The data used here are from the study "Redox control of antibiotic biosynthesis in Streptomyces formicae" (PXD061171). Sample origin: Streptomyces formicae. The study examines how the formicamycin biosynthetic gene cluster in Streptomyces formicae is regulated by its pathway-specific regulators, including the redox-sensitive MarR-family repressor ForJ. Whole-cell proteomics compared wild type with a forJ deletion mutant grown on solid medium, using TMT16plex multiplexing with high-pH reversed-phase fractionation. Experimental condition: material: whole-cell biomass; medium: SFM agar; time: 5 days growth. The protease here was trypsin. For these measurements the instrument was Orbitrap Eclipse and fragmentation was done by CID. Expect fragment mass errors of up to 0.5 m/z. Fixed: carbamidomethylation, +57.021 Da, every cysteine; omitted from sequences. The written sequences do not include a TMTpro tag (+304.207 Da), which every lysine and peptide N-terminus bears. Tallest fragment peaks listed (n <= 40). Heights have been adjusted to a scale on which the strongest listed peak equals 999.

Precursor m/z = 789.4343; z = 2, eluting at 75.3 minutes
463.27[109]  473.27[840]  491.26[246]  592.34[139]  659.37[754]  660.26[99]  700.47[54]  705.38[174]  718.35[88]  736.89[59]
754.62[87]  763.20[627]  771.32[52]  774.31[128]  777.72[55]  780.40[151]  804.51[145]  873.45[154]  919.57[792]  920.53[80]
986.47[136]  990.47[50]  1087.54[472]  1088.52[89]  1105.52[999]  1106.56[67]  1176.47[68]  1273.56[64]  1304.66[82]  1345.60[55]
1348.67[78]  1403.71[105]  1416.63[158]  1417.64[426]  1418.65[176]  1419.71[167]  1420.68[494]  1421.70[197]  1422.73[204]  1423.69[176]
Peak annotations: y4 (473.27), y6 (659.37), y7 (774.31), y8 (873.45), y9 (986.47), y10 (1087.54), b1 (491.26), b2 (592.34), b3 (705.38), b4 (804.51), b5 (919.57), b6 (990.47), b7 (1105.52), b8 (1176.47), b9 (1304.66), b10 (1403.71), a1 (463.27), prec-H2O 2+ (780.40), y6 isotope (660.26), b5 isotope (920.53), y10 isotope (1088.52), b7 isotope (1106.56)
Best hit: WTLVDADAQVR
Certainty: firm
PTMs: only the fixed ones; Chemical formula: C64[13C]7H113N17[15N]2O21; Backbone bonds with an ion: 10 of 10; From protein: SWF/SNF family helicase (KY5_0551, A0A291Q1G8); Position in protein: 389-399; Precursor neutral mass: 1576.854 Da